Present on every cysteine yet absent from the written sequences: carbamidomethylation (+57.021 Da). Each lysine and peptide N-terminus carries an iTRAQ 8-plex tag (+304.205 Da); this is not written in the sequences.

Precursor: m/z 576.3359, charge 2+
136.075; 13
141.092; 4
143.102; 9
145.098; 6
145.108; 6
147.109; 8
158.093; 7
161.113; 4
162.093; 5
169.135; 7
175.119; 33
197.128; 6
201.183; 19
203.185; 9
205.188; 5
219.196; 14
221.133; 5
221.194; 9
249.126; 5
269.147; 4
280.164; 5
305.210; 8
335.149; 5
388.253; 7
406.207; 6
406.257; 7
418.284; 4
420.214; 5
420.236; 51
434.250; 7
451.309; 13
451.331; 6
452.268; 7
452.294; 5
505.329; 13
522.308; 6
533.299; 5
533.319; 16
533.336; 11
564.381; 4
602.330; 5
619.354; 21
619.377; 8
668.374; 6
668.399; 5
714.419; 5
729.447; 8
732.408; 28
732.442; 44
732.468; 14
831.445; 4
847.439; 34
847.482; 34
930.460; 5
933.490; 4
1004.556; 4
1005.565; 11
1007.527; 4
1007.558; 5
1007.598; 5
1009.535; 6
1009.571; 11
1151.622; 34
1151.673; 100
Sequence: DLPVTFR (prob. 0.99)
PTMs: only the fixed ones; Calculated monoisotopic mass: 1150.6653 Da; Error: -7.0 ppm; Taxon: Felis catus; Observed mass: 1150.657 Da; Residues the ladder does not order: T5-F6
Matched peaks: 158.093 = y1-NH3 | 175.119 = y1 | 406.207 = y3-NH3 | 420.236 = b1 | 505.329 = a2 | 522.308 = y4 | 533.319 = b2 | 602.330 = y5-NH3 | 619.354 = y5 | 714.419 = y6-H2O | 729.447 = b4 | 732.442 = y6 | 1151.673 = precursor

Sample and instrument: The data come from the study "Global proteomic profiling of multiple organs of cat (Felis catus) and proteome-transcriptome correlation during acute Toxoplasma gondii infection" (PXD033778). The specimen is from Felis catus. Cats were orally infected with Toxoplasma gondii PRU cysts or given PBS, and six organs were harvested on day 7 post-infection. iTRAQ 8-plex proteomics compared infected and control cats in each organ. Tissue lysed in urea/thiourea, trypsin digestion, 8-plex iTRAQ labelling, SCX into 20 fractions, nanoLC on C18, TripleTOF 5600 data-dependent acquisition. The sample: time: 7 days post-infection. Cleavage enzyme: trypsin. The mass spectrometer used for acquisition was TripleTOF 5600.